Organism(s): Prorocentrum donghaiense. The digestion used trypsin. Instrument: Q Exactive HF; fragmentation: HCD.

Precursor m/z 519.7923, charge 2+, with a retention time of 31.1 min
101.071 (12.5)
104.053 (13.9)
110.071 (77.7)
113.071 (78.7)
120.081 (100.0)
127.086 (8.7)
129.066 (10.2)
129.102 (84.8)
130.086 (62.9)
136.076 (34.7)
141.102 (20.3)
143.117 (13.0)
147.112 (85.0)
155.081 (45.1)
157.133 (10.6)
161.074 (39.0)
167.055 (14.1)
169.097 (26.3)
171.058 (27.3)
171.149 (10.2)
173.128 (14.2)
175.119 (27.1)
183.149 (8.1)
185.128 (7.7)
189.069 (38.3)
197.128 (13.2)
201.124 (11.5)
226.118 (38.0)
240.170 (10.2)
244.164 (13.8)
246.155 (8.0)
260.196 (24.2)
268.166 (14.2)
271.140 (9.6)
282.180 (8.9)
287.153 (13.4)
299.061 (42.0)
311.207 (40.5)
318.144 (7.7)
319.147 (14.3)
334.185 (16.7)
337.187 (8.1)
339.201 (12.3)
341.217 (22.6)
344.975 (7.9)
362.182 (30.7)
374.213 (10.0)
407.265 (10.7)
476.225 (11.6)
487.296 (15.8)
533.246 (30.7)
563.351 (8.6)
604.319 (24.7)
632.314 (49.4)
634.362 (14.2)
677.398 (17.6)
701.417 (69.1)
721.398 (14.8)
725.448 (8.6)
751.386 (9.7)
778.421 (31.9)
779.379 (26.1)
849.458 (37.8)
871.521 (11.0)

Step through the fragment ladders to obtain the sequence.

The precursor is at m/z 519.7923, its charge is 2+, and its neutral mass is 1037.570 Da.

y ions, from the C-terminus, starting at water plus a proton (19.018):
y1 147.112: +128.094 = K
y2 260.196: +113.084 = L/I
y3 407.265: +147.069 = F
y(n) 563.351: +156.086 = possibly R, or G + V (order not shown)
y(n) 677.398: +114.047 = N
The gap from the last y ion to the whole peptide (MH+) is 361.18, which corresponds to a stretch that the mass alone does not identify

b-ion ladder, read starting at the N-terminus, from a single proton (1.007):
b(n) 362.182: +361.175 = a stretch that the mass alone does not identify
b(n) 476.225: +114.043 = N
b(n) 533.246: +57.021 = G
b(n) 632.314: +99.068 = V
b(n) 779.379: +147.065 = F
MH+ - H2O - last b ion: 241.19 = possibly K + L/I (order not shown)

From these steps alone: <361.175>NGVFLK. Leu and Ile weigh the same, so both are written L.

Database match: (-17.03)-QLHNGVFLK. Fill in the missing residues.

361.175: (-17.03)-QLH, 361.175 by calculation
Whole peptide: calculated 1037.566 Da, measured 1037.570.

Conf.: 95%
Matched peaks: 120.08 [immonium F] | 147.11 [y1] | 129.10 [y1-H2O] | 110.07 [immonium H] | 130.09 [y1-NH3] | 632.31 [b6] | 533.25 [b5] | 362.18 [b3] | 779.38 [b7] | 604.32 [a6] | 260.20 [y2] | 677.40 [y6] | 334.19 [a3] | 197.13 [a2] | 101.07 [immonium Q] | 339.20 [y6++] | 476.23 [b4] | 407.27 [y3] | 751.39 [a7] | 271.14 [int NGV] | 282.18 [y5++] | 563.35 [y5]